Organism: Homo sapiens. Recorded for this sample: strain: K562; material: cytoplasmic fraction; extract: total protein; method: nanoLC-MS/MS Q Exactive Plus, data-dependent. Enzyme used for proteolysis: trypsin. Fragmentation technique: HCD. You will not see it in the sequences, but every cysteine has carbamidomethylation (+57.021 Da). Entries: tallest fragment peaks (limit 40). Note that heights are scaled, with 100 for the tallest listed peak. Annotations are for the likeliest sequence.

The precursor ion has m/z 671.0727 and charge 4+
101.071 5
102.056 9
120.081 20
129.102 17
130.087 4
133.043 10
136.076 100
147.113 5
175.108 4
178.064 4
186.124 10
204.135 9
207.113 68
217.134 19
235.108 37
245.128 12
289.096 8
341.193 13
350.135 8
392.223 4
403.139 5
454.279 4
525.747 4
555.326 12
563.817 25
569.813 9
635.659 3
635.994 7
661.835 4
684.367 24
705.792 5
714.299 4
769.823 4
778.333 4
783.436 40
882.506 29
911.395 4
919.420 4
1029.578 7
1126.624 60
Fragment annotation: 101.07 (Q immonium), 102.06 (E immonium), 120.08 (F immonium), 129.10 (y(1)-H2O), 130.09 (y(1)-NH3), 133.04 (C(cam) immonium), 136.08 (Y immonium), 147.11 (y(1)), 186.12 (y(2)-H2O), 204.14 (y(2)), 207.11 (a(2)), 217.13 (internal PF-CO), 235.11 (b(2)), 245.13 (internal PF), 289.10 (internal CQ), 341.19 (y(3)), 392.22 (y(7)(2+)), 403.14 (internal NCQ), 454.28 (y(4)), 555.33 (y(5)), 563.82 (y(10)(2+)), 684.37 (y(6)), 705.79 (b(12)-NH3(2+)), 714.30 (b(12)(2+)), 769.82 (b(13)-NH3(2+)), 778.33 (b(13)(2+)), 783.44 (y(7)), 882.51 (y(8)), 911.40 (b(8)), 1029.58 (y(9)), 1126.62 (y(10))
Candidate: YATTGKCELENCQPFVVETLHGK
ID confidence: 99%
Next best: none in contention
Calculated monoisotopic mass: 2680.2625 Da
Error: -0.3 ppm
Matched intensity: 93%
Backbone bonds with an ion: 13 of 22
From protein: Amidophosphoribosyltransferase (PPAT, Q06203)
Protein positions: 94-116